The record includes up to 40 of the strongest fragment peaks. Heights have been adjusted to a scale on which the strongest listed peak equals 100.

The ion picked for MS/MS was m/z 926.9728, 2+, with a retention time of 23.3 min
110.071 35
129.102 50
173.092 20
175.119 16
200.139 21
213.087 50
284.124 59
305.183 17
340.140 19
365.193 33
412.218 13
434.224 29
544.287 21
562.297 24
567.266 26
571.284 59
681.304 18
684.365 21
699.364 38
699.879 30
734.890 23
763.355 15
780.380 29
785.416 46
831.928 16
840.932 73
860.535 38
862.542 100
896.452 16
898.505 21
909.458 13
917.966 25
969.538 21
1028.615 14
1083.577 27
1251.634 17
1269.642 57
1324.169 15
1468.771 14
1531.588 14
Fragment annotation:
305.18 y3
434.22 y4
571.28 y5
684.37 y6
785.42 y7
898.51 y8
969.54 y9
1083.58 y10
1269.64 y12
699.36 y13^2+
1468.77 y14
734.89 y14^2+
840.93 y16^2+
173.09 b2
129.10 y1-H2O
1251.63 y12-H2O
831.93 y16-H2O^2+
917.97 parent-H2O^2+
200.14 internal AK
213.09 internal PD
284.12 internal PDA
412.22 internal PDAK
110.07 immonium H
Ranked matches:
1. ATPDAKGENAITLHEGTK (prob. 0.99)
Mass error: -0.9 ppm; Matched intensity: 63%; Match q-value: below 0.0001; Observed mass: 1851.931 Da; Order not shown by the fragments: A1-T2, P3-D4, G7-E8, G16-K18

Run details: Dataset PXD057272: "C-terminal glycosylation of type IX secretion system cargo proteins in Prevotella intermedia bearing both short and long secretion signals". Taxon: Prevotella intermedia ATCC 25611 = DSM 20706. Sample conditions: strain: ATCC 25611; medium: brain-heart infusion and tryptic soy broth with hemin, vitamin K and cysteine; time: 24 h growth. The proteins underwent trypsin digestion. The instrument used was Orbitrap Fusion Lumos.